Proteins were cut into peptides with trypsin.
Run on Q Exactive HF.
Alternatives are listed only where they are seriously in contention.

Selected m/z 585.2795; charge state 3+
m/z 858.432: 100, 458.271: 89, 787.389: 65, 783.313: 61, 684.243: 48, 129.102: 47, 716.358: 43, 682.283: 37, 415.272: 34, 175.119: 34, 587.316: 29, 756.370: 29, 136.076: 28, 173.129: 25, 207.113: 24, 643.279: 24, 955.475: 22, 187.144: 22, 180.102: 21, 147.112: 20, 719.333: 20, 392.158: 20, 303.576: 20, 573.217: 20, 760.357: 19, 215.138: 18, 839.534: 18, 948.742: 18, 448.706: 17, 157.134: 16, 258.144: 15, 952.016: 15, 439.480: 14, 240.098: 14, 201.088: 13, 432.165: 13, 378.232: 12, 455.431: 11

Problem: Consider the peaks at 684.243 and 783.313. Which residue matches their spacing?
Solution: Subtraction gives 99.070, which matches the residue mass of valine (V) (99.068).

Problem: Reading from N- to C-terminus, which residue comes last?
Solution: Arginine, symbol R.

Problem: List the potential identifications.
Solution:
- NM(ox)M(ox)FQVLAAEEPSVR (very high)

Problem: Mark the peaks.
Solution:
mz,ion
858.43,y8
458.27,y4
787.39,y7
783.31,b6
684.24,b5
716.36,y6
175.12,y1
587.32,y5
201.09,internal AE

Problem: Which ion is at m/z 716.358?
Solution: Ion y6 is the peak at m/z 716.358: the last 6 residues (EEPSVR), charge 1+.